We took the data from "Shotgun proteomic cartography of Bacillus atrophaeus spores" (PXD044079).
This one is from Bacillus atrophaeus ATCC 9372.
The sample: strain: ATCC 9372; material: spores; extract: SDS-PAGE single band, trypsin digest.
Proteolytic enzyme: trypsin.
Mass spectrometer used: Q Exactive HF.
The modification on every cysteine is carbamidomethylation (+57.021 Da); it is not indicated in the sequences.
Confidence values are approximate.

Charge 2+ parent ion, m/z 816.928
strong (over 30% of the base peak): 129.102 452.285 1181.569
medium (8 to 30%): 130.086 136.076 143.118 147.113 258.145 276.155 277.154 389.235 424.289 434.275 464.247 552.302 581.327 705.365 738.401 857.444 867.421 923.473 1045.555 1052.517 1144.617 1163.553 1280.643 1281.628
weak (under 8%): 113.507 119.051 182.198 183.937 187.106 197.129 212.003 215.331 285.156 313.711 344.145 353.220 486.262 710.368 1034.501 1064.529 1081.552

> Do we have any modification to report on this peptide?
Yes, record cyclisation to pyroglutamate on the N-terminus.

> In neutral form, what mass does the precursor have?
1631.841 Da, obtained as 2 × (m/z − 1.00728).

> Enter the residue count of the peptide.
14 amino acid residues.

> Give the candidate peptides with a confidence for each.
* (pyro)-QIKVEEGQSVYIEK, high

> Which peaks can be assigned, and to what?
129.102 y1-H2O, 130.086 y1-NH3, 136.076 immonium Y, 147.113 y1, 187.106 SV internal, 197.129 a2, 258.145 y2-H2O, 276.155 y2, 277.154 YI internal, 353.220 b3, 389.235 y3, 424.289 a4, 434.275 b4-H2O, 452.285 b4, 552.302 y4, 581.327 b5, 710.368 b6, 738.401 y6, 923.473 y8, 1034.501 y9-H2O, 1052.517 y9, 1064.529 b10-NH3, 1081.552 b10, 1163.553 y10-H2O, 1181.569 y10, 1280.643 y11

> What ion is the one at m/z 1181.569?
The annotation at m/z 1181.569 is y10, which stands for the last 10 residues (EEGQSVYIEK), charge 1+.

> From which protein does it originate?
Large ribosomal subunit protein bL21 (rplU, A0ABN3ZBU0), residues 11 to 24.